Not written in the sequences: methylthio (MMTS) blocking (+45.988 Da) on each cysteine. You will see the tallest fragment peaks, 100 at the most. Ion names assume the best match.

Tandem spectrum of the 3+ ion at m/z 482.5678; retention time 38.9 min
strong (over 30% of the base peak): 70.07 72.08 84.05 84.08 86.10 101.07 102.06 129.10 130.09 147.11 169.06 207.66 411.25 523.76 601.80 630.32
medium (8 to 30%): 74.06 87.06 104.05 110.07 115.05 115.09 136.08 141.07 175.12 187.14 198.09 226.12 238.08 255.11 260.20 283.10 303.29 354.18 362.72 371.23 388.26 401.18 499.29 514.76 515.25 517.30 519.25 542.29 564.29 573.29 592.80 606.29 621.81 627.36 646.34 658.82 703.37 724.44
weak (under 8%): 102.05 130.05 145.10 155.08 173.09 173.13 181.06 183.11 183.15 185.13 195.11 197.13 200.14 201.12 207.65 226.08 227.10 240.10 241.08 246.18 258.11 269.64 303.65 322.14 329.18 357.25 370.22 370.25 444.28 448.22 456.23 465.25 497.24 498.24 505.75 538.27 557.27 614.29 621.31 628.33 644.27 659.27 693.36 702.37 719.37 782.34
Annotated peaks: y1 +K = 147.11 | y1²⁺ = 74.06 | y2 +L = 260.20 | y3 +Q = 388.26 | y4 +E = 517.30 | y5 +E = 646.34 | y8²⁺ +RED = 523.76 | y9²⁺ +V = 573.29 | y10²⁺ +G = 601.80 | y11²⁺ +G = 630.32 | y12²⁺ +G = 658.82 | y1-H2O = 129.10 | y1-NH3 = 130.09 | y3-H2O = 370.25 | y3-NH3 = 371.23 | y4-H2O = 499.29 | y5-H2O = 628.33 | y8-H2O²⁺ = 514.76 | y8-NH3²⁺ = 515.25 | y9-H2O²⁺ = 564.29 | y10-H2O²⁺ = 592.80 | y11-H2O²⁺ = 621.31 | y11-NH3²⁺ = 621.81 | b2-H2O = 169.06 | b3-H2O = 226.08 | b4-H2O = 283.10 | b6-H2O = 538.27 | b6-H2O²⁺ = 269.64 | b8-H2O = 782.34 | a1 = 102.06 | GG-CO internal = 87.06 | GG internal = 115.05 | EQ-H2O internal = 240.10 | EQ internal = 258.11 | GGVR internal = 370.22 | RED internal = 401.18 | imm. V = 72.08 | imm. E-H2O = 84.05 | imm. K-NH3 = 84.08 | imm. L/I = 86.10 | imm. Q = 101.07
Proposed peptides:
* EGGGVREDEEQLK (prob. 0.99)
PTMs: none; Molecular formula: C58H96N18O25; Precursor mass error: +1.5 ppm; Share of listed intensity explained: 62%; Backbone bonds with an ion: 10 of 12; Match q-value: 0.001; From protein: MAX gene-associated protein (Mga, A2AWL7); Measured neutral mass: 1444.682 Da
Likely interfering peptide: KAEGEPQEESPLK/3 at m/z 481.24, with b2 = 200.14 | b3 = 329.18 | y3 = 357.25 | y4 = 444.28 | y6 = 702.37

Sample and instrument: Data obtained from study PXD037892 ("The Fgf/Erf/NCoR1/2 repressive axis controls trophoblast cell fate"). The sample was obtained from Mus musculus. The sample: strain: TSGFP trophoblast stem cell line; material: trophoblast stem cells; genotype: Tbl1x-3xFlag overexpression; treatment: PD0325901; dose: 3 µM; extract: anti-FLAG co-immunoprecipitation of nuclear extract, on-bead digest; method: Q Exactive HF. Proteolytic enzyme: trypsin. Precursors were fragmented using HCD.